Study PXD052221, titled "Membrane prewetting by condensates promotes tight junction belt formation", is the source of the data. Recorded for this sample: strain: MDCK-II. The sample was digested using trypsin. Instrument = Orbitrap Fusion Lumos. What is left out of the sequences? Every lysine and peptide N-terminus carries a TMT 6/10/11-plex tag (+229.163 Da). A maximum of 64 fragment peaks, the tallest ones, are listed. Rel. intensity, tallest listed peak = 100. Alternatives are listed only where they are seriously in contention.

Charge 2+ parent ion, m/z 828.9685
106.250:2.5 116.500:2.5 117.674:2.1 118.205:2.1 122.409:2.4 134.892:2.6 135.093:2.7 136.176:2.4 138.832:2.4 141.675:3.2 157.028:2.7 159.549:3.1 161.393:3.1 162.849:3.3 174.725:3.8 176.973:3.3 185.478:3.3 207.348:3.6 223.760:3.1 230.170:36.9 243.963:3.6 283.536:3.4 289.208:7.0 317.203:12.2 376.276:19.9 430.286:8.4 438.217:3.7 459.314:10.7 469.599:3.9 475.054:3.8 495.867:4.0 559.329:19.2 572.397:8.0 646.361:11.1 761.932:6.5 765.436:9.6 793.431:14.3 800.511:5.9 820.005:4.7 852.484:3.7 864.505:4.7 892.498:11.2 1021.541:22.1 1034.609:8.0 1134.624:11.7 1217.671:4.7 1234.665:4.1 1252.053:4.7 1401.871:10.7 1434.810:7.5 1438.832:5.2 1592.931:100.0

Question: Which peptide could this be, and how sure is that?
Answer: SLESFVELM[Oxidation]K (near certain, 99%)

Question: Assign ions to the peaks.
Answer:
| m/z | ion |
|---|---|
| 230.17 | intact tag |
| 1021.54 | b7+ |
| 376.28 | y1+ |
| 559.33 | b3+ |
| 793.43 | b5+ |
| 317.20 | b1+ |
| 1134.62 | b8+ |
| 892.50 | b6+ |
| 646.36 | b4+ |
| 459.31 | y2-CH4SO+ |
| 765.44 | y4+ |
| 430.29 | b2+ |
| 572.40 | y3-CH4SO+ |
| 1034.61 | y7-CH4SO+ |
| 289.21 | a1+ |
| 800.51 | y5-CH4SO+ |
| 864.51 | y5+ |